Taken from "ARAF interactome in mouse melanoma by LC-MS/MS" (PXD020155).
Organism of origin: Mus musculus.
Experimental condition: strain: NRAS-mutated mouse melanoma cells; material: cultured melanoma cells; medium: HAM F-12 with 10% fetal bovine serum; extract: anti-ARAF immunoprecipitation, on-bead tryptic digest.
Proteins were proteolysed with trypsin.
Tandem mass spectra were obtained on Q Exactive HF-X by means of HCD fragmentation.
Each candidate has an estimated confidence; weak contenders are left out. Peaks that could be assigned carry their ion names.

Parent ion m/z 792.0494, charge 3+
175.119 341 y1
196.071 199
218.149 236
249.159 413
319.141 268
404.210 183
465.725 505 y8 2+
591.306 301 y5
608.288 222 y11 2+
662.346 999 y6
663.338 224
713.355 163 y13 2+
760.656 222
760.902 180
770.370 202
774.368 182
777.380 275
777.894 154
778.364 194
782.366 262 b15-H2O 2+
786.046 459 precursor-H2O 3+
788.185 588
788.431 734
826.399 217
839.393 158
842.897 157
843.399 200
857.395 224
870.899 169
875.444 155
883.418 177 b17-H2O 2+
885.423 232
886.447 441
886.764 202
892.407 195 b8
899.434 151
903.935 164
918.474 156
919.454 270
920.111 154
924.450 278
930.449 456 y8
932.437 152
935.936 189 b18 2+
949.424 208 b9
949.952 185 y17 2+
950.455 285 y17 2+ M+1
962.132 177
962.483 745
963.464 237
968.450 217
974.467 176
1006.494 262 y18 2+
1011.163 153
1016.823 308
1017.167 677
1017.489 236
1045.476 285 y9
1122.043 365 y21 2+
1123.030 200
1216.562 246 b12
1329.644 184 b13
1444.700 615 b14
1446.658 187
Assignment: MGSSIERMGPLGLDHMASSIER
Conf.: almost certain
Next best: n/a
Modifications: none
Elemental formula: C97H164N30O33S3
Calculated monoisotopic mass: 2373.1239 Da
Explained intensity: 38%
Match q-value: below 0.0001
Protein: Heterogeneous nuclear ribonucleoprotein M (Hnrnpm, Q9D0E1)
Organism: Mus musculus
Observed mass: 2373.126 Da
Residues the ladder does not order: G2-S4, E6-M8, P10-L11, H15-M16, S19-E21